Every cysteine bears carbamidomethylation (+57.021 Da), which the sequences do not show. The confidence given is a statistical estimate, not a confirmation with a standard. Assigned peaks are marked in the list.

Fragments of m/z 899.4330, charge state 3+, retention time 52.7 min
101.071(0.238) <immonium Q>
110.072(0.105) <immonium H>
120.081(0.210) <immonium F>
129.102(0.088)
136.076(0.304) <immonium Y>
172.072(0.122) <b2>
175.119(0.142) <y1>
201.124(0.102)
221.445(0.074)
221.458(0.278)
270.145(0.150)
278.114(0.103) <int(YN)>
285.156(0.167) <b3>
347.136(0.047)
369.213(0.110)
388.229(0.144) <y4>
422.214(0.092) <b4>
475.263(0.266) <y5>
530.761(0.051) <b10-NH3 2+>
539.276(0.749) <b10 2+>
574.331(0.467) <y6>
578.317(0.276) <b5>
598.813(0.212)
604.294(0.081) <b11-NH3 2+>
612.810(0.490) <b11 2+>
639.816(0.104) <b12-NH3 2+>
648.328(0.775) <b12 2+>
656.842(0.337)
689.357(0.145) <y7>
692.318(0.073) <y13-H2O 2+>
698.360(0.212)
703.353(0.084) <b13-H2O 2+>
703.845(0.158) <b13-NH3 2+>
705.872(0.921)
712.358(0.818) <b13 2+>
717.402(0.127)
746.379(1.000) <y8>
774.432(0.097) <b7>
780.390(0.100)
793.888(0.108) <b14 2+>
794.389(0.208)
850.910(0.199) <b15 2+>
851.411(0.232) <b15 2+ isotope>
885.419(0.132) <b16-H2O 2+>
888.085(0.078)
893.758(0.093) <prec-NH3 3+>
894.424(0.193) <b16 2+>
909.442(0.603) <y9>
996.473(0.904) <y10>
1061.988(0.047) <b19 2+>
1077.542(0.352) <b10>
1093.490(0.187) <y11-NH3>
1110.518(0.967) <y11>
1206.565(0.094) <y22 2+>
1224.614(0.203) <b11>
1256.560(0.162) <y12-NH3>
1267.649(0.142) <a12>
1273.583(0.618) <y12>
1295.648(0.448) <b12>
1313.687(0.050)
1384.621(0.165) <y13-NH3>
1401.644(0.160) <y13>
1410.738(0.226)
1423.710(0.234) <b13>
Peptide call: NGLHRPVSTDFAQYNSYGDVSGGVR
Chance of being right: 99%
Modifications: none
Calculated mass: 2695.2739 Da
Explained intensity: 80%
Protein: Actin-binding LIM protein 1 (ABLIM1, O14639)
Protein positions: 662-686
Precursor neutral mass: 2695.277 Da
Order not shown by the fragments: N1-G2, P6-V7, S8-D10, G22-V24

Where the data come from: This sample is of Homo sapiens origin. Experimental condition: material: kidney tissue; method: LC-MS/MS, Q Exactive HF. Digestion of the proteins employed trypsin. For these spectra the fragmentation method was HCD.